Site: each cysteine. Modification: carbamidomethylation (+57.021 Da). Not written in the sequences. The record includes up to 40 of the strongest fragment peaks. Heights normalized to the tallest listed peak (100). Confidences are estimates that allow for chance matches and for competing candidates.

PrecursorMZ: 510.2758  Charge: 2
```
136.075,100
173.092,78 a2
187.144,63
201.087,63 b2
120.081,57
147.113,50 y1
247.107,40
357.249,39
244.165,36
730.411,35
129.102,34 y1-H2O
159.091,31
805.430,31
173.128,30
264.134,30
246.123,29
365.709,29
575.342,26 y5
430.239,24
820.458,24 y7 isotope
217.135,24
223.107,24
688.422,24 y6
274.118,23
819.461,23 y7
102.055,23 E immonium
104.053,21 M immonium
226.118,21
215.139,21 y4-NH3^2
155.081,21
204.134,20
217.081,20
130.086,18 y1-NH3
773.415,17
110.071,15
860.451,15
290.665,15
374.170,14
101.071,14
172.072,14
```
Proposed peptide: AEMIESLVK - 99%
Elemental formula: C44H78N10O15S | Calculated monoisotopic mass: 1018.5369 Da | Mass error: +0.2 ppm | Intensity explained: 33% | Backbone bonds with an ion: 4 of 8

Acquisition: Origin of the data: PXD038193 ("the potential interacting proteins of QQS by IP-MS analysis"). The sample was sourced from Arabidopsis thaliana. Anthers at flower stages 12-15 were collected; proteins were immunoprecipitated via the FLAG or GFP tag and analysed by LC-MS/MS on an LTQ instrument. The sample: material: anthers; time: flower stage 12-15; genotype: wild type; extract: anti-FLAG immunoprecipitation. Enzyme used for proteolysis: trypsin. For these measurements the instrument was LTQ and fragmentation was done by HCD.